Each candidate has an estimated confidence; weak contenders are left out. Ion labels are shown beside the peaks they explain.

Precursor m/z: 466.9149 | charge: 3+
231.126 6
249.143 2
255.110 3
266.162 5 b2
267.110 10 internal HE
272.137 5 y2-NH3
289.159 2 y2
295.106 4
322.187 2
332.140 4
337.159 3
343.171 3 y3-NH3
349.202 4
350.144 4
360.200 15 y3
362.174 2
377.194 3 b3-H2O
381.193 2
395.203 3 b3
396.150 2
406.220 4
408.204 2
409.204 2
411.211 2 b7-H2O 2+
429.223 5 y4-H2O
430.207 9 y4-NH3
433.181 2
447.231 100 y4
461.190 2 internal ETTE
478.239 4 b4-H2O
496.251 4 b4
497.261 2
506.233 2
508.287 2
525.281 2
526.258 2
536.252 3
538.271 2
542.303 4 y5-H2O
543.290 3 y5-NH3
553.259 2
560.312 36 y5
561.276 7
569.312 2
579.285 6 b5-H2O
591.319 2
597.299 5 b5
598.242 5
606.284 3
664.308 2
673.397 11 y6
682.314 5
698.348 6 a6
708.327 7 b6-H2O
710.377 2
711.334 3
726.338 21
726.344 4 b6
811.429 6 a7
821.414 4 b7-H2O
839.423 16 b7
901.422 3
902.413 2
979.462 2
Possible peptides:
1. KHETTELISANR, 0.99
Modifications: none; Chemical formula: C58H99N19O21; Calculated monoisotopic mass: 1397.7263 Da; Mass error: -2.4 ppm; Order not shown by the fragments: K1-H2, N11-R12

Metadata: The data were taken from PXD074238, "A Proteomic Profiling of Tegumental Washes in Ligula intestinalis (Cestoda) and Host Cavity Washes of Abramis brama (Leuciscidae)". The enzyme used for digestion was trypsin. Acquisition was done on timsTOF Pro.